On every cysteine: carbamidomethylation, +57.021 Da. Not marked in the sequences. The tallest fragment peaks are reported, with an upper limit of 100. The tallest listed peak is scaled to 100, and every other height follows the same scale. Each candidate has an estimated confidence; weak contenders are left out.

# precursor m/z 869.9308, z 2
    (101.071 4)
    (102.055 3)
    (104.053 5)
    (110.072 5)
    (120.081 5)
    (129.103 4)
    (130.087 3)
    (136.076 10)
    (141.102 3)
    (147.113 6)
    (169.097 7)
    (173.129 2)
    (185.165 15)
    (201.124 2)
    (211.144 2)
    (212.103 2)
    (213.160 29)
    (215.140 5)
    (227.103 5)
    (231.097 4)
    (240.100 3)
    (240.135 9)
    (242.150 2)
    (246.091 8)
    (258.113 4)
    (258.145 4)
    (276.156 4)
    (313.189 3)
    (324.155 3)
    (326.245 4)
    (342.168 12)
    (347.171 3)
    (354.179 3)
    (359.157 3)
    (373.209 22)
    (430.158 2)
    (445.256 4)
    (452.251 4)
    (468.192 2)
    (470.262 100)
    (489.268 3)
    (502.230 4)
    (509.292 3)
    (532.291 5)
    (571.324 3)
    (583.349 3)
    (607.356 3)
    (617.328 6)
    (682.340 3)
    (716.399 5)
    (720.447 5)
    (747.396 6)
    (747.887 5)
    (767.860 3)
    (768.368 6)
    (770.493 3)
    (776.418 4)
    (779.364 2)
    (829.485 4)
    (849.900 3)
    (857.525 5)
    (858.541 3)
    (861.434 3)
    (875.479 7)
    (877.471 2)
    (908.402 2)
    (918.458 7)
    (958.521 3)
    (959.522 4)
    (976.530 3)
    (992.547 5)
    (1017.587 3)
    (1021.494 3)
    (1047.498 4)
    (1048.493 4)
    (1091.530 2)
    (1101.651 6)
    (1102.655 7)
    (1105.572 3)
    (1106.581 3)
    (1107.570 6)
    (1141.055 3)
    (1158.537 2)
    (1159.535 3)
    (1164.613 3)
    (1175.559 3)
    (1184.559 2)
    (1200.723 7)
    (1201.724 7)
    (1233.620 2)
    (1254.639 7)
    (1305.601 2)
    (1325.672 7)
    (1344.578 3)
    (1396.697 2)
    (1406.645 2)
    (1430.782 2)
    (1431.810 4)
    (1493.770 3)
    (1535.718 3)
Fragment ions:
136.076 imm Y
246.091 b2
1254.639 y10
1325.672 y11
1107.570 y9
747.396 y13^2
147.113 y1
617.328 y5
716.399 y6
992.547 y8
104.053 imm M
120.081 imm F
276.156 y2
829.485 y7
101.071 imm Q
258.145 y2-H2O
129.103 y1-H2O
489.268 y4
1493.770 y13
102.055 imm E
130.087 y1-NH3
468.192 b5-NH3
What it could be:
* MNPAAFDYLVQNVEK [near certain, 99%]
Modified residues: none; Monoisotopic mass: 1737.8396 Da; Precursor mass error: +4.3 ppm; Order not shown by the fragments: M1-N2, P3-A4, N12-V13

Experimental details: Recorded for this sample: organism: Gallus gallus; fraction: high-pH fraction 7. The peptides result from digestion with trypsin. Instrument and fragmentation method: Q Exactive, HCD.